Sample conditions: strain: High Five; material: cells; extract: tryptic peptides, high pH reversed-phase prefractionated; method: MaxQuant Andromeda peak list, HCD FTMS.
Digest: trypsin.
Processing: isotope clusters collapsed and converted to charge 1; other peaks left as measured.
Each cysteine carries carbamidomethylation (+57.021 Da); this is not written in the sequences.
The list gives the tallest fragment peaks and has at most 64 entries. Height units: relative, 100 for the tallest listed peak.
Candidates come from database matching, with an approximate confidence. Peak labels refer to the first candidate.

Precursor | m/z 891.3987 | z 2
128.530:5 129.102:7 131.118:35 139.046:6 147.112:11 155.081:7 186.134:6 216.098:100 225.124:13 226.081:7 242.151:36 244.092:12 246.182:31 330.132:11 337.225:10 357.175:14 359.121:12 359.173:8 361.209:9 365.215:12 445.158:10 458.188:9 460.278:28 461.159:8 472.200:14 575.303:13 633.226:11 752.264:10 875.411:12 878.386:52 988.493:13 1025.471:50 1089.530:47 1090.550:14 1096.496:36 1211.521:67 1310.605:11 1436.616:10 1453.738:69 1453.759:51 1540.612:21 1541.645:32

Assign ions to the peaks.
147.112 y1 +K, 246.182 y2 +V, 361.209 y3 +D, 460.278 y4 +V, 575.303 y5 +D, 878.386 y8 +GMD, 1025.471 y9 +F, 1096.496 y10 +A, 1211.521 y11 +D, 1310.605 y12 +V, 242.151 b2 +LQ, 357.175 b3 +D, 472.200 b4 +D, 129.102 y1-H2O, 225.124 b2-NH3, 216.098 int QD-CO, 244.092 int QD, 330.132 int DDV, 359.121 int QDD, 445.158 int DDVD, 458.188 int QDDV

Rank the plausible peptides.
LQDDVDAFGMDDVDVK [99%]

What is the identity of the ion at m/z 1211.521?
What appears at m/z 1211.521 is y11, namely the last 11 residues (DAFGMDDVDVK), charge 1+.

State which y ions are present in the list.
y1, y2, y3, y4, y5, y8, y9, y10, y11 and y12.